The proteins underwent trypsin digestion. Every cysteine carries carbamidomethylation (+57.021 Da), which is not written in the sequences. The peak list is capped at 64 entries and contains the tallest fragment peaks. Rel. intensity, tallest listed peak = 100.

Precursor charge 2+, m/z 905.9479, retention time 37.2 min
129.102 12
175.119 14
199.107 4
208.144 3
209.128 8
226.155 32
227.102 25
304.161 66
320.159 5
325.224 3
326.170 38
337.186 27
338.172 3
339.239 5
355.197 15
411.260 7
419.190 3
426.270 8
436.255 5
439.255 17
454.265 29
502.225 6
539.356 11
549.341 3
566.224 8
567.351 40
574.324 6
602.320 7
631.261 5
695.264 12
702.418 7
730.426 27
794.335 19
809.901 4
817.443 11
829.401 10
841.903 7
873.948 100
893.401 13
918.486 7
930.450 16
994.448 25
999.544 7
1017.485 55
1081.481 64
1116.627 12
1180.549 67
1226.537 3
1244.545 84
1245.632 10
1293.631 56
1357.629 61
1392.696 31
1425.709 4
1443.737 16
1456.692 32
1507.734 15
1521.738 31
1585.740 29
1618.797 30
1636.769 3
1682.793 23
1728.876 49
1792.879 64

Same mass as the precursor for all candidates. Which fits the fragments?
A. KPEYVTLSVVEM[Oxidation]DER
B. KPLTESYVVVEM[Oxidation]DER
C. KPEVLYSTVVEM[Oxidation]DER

It is C, KPEVLYSTVVEM[Oxidation]DER.

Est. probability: 99%
Ion assignments:
175.119  y1
304.161  y2
419.190  y3
566.224  y4
695.264  y5
794.335  y6
893.401  y7
994.448  y8
1081.481  y9
1244.545  y10
1357.629  y11
1456.692  y12
1585.740  y13
1682.793  y14
841.903  y14^2+
226.155  b2
355.197  b3
454.265  b4
567.351  b5
817.443  b7
918.486  b8
1116.627  b10
1392.696  b12
1507.734  b13
1636.769  b14
502.225  y4-CH4SO
829.401  y7-CH4SO
930.450  y8-CH4SO
1017.485  y9-CH4SO
1180.549  y10-CH4SO
1226.537  y10-H2O
1293.631  y11-CH4SO
1521.738  y13-CH4SO
1618.797  y14-CH4SO
809.901  y14-CH4SO^2+
208.144  b2-H2O
209.128  b2-NH3
337.186  b3-H2O
338.172  b3-NH3
436.255  b4-H2O
549.341  b5-H2O
999.544  b9-H2O
1443.737  b13-CH4SO
426.270  a4
539.356  a5
873.948  parent-CH4SO^2+
199.107  internal PE-CO
227.102  internal PE
326.170  internal PEV
439.255  internal PEVL
602.320  internal PEVLY